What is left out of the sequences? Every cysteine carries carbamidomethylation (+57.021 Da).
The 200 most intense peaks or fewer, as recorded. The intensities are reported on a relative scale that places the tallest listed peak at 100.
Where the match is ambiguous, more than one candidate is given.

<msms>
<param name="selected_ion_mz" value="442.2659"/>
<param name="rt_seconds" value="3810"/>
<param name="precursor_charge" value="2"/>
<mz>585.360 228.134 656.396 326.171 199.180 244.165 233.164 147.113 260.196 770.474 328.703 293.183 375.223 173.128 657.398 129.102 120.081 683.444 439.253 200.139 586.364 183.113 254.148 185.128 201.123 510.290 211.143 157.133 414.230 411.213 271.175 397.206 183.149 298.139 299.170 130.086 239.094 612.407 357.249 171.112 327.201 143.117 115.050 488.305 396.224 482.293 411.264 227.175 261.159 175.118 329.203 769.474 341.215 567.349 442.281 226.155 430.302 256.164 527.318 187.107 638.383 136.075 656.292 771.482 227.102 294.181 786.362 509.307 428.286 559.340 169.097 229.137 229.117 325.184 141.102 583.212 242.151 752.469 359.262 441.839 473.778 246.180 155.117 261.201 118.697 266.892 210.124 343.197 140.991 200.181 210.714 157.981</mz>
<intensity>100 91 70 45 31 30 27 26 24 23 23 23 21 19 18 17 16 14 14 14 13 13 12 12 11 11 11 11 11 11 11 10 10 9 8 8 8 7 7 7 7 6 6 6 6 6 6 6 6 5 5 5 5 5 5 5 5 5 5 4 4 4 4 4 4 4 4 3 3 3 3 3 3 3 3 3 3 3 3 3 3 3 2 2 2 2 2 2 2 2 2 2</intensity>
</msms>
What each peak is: 147.113 y1 +K | 260.196 y2 +L | 375.223 y3 +D | 488.305 y4 +I | 585.360 y5 +P | 293.183 y5^2 | 656.396 y6 +A | 328.703 y6^2 | 769.474 y7 +L | 115.050 b2 +GG | 228.134 b3 +L | 299.170 b4 +A | 396.224 b5 +P | 509.307 b6 +I | 129.102 y1-H2O | 130.086 y1-NH3 | 567.349 y5-H2O | 638.383 y6-H2O | 210.124 b3-H2O | 200.139 a3 | 271.175 a4 | 141.102 internal AP-CO | 143.117 internal GL-CO | 157.133 internal LA-CO | 169.097 internal AP | 171.112 internal GL | 183.149 internal PI-CO | 185.128 internal LA | 201.123 internal ID-CO | 211.143 internal PI | 229.117 internal ID | 242.151 internal GLA | 326.171 internal PID | 397.206 internal APID | 439.253 internal PIDL | 229.137 b3 M+1 | 261.201 y2 M+1 | 329.203 y6^2 M+1 | 586.364 y5 M+1 | 657.398 y6 M+1
Top hit: GGLAPIDLK (firm, 99%)
Modifications: none
Precursor mass error: -0.2 ppm
Explained intensity: 63%
Backbone bonds with an ion: 7 of 8
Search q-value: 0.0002
Taxon: Marchantia polymorpha

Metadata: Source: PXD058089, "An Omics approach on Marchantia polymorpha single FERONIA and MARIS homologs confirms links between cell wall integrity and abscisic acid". Organism(s): Marchantia polymorpha. Sample details: run type: fraction series; material: thallus with rhizoids; pooled conditions: Tak-1, Tak-2, Mpfer-1, Mpmri-1; extract: strong cation exchange fractionation; fraction: SCX fraction 6. Cleaved with trypsin. Spectra were acquired by HCD fragmentation; the instrument was Q Exactive Plus.